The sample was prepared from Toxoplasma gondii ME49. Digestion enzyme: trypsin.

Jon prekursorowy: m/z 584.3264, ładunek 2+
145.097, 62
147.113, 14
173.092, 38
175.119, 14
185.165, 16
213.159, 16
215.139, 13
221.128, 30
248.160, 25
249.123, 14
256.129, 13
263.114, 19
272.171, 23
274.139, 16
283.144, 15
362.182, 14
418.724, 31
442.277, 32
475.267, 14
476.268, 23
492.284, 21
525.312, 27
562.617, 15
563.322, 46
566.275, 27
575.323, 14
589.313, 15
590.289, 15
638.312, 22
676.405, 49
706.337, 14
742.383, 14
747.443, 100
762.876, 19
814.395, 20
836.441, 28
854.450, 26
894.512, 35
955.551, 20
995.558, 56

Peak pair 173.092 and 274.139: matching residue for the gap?
The gap is 101.047, which matches threonine (T), residue mass 101.048.

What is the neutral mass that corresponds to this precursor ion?
1166.638 Da = 2 × (m/z − 1.00728).

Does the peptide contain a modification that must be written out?
No reportable modification.

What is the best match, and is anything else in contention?
1. TATFALAMLTK: 0.99

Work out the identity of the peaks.
y7 at 747.443; a2 at 145.097; y9 at 995.558; y6 at 676.405; y5 at 563.322; b2 at 173.092; y8 at 894.512; int. TF-CO at 221.128; y2 at 248.160; y4 at 492.284; b3 at 274.139; precursor-H2O 2+ at 575.323; int. TF at 249.123; y1 at 147.113; int. LT at 215.139; b3-H2O at 256.129

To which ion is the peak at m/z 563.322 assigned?
m/z 563.322: y5, the last 5 residues (AMLTK), charge 1+.

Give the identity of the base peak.
At m/z 747.443: y7, corresponding to the last 7 residues (ALAMLTK), charge 1+.